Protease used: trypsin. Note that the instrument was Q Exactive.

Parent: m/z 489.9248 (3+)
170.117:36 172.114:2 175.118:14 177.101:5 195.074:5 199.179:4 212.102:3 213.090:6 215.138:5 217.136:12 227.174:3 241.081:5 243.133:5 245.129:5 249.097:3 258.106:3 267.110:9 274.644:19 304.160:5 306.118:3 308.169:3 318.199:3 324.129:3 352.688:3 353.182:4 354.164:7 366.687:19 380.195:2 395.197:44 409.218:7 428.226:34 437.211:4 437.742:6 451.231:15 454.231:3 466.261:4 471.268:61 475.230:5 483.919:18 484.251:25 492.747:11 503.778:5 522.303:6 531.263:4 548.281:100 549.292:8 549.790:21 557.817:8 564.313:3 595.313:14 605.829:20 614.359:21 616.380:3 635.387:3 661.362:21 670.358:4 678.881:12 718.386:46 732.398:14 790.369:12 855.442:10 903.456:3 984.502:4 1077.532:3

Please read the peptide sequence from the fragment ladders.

Precursor at m/z 489.9248 and 3+, hence neutral mass 1466.753 Da.

The y series is read from the C-terminus and starts from water plus a proton (19.018):
y1 175.118: +156.100 = R
y2 304.160: +129.042 = E
y3 451.231: +147.071 = F
y4 548.281: +97.050 = P
y5 661.362: +113.081 = L/I
y6 718.386: +57.024 = G
y7 855.442: +137.056 = H
y8 984.502: +129.060 = E
Last y ion to whole peptide (MH+): 483.26 = an unread stretch

These steps get as far as (483.26 Da)EHGLPFER, leaving the gaps open. L is written for L/I.

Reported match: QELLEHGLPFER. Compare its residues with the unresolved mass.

QELL accounts for the 483.26 gap (calc. 483.269).
Its calculated mass is 1466.752 Da, and the precursor gives 1466.753.

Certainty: 99%
Matched peaks: 175.12: y1 | 199.18: int LL-CO | 215.14: int EL-CO | 227.17: int LL | 241.08: b2-NH3 | 243.13: int EL | 245.13: int PF | 249.10: int EH-H2O | 258.11: b2 | 267.11: int EH | 274.64: y4²⁺ | 304.16: y2 | 306.12: int EHG-H2O | 308.17: int HGL | 324.13: int EHG | 353.18: b3-H2O | 354.16: b3-NH3 | 366.69: b6-H2O²⁺ | 380.20: int LEH | 395.20: b7-H2O²⁺ | 428.23: y7²⁺ | 437.21: int LEHG | 451.23: y3 | 466.26: b4-H2O | 483.92: precursor-H2O³⁺ | 484.25: precursor-NH3³⁺ | 492.75: y8²⁺ | 531.26: y4-NH3 | 548.28: y4 | 549.29: y9²⁺ | 595.31: b5-H2O | 605.83: y10²⁺ | 661.36: y5 | 670.36: y11²⁺ | 718.39: y6 | 790.37: b7-NH3 | 855.44: y7 | 903.46: b8-NH3 | 984.50: y8